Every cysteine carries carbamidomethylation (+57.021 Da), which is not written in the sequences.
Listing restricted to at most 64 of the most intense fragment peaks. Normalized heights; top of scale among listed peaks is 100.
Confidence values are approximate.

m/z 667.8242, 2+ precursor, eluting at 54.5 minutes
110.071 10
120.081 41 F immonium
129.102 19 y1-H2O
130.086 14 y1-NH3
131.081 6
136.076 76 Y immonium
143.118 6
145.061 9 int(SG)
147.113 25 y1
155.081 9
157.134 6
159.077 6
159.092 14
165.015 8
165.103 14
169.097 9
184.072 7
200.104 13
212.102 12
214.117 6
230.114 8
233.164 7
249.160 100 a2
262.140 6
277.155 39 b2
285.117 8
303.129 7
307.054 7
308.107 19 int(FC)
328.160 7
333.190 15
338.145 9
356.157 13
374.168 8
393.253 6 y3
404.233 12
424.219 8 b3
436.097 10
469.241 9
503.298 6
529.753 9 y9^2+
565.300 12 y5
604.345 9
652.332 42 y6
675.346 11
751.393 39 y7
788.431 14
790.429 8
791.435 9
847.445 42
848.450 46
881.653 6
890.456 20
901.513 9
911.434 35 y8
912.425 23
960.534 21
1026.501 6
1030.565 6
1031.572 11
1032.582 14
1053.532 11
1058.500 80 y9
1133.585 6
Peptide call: YIFCVSGDFVK
P(correct): 99%
Alternative assignments: n/a
Mods: only the fixed ones
Calculated monoisotopic mass: 1333.6377 Da
Intensity explained: 52%
Backbone bonds with an ion: 7 of 10
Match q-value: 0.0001
Taxon: Homo sapiens
Neutral mass: 1333.634 Da
Order not fixed by the main ion series: Y1-I2, G7-D8, F9-V10

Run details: The analysed material came from Homo sapiens. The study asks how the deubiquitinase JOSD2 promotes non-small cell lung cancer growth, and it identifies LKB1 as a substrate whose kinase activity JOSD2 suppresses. Recorded for this sample: material: cell lysate affinity pull-down. Peptides were produced with trypsin as the protease. These are HCD spectra acquired on Q Exactive Plus.